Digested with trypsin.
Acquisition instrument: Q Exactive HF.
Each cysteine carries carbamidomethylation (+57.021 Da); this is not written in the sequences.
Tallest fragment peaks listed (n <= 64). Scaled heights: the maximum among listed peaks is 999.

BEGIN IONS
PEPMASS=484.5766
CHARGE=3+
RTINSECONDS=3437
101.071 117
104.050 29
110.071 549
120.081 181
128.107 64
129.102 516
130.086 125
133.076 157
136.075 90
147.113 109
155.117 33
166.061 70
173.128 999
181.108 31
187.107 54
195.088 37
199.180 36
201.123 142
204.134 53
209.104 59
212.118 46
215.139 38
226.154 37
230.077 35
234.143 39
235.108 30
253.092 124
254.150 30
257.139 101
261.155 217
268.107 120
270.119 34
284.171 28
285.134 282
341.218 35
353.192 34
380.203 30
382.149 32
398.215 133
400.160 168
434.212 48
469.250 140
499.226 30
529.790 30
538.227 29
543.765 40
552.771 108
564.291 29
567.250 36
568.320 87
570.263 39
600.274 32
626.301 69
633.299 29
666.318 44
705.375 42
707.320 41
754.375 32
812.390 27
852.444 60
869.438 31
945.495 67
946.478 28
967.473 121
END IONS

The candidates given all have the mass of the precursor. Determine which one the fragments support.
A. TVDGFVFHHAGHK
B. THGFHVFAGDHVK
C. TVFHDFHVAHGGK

Answer: C

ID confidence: 0.99
Assigned peaks:
- 147.113: y1
- 204.134: y2
- 261.155: y3
- 398.215: y4
- 469.250: y5
- 568.320: y6
- 705.375: y7
- 353.192: y7^2
- 852.444: y8
- 967.473: y9
- 552.771: y10^2
- 626.301: y11^2
- 201.123: b2
- 600.274: b5
- 129.102: y1-H2O
- 130.086: y1-NH3
- 187.107: y2-NH3
- 380.203: y4-H2O
- 543.765: y10-H2O^2
- 173.128: a2
- 181.108: internal AH-CO
- 195.088: internal HG
- 209.104: internal AH
- 253.092: internal HD
- 257.139: internal FH-CO
- 285.134: internal FH
- 400.160: internal FHD
- 499.226: internal VFHD
- 110.071: imm H
- 120.081: imm F